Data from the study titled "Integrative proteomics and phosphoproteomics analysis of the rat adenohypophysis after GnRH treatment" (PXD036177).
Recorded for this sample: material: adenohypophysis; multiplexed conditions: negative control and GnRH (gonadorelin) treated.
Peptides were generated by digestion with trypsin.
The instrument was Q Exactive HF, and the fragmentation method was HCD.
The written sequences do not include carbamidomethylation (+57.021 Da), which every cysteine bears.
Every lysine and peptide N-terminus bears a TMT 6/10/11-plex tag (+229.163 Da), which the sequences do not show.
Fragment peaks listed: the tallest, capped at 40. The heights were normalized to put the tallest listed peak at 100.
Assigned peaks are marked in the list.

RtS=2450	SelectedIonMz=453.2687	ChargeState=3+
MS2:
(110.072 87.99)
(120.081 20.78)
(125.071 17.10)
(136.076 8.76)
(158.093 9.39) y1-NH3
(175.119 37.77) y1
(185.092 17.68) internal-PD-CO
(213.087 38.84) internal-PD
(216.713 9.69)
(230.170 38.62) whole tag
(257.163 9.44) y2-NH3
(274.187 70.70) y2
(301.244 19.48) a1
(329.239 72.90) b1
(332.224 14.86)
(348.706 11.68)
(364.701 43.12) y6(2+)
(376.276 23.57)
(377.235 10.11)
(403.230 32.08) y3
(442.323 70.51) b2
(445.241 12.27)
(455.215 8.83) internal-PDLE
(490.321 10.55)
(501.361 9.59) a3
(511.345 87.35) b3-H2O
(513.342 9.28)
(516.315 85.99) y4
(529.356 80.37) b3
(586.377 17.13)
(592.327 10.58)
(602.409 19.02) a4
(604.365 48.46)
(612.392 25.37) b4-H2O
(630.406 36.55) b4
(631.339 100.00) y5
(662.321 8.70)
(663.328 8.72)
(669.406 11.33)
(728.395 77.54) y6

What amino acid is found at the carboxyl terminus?
Arginine, written R.

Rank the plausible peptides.
VLSTPDLEVR
How sure: confident

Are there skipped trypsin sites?
None present.

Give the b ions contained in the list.
b1, b2, b3 and b4.

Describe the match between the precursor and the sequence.
By calculation the m/z is 453.2678, which means an error of +2.0 ppm.

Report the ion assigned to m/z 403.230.
The ion y3 gives the peak at m/z 403.230; it corresponds to the last 3 residues (EVR), charge 1+.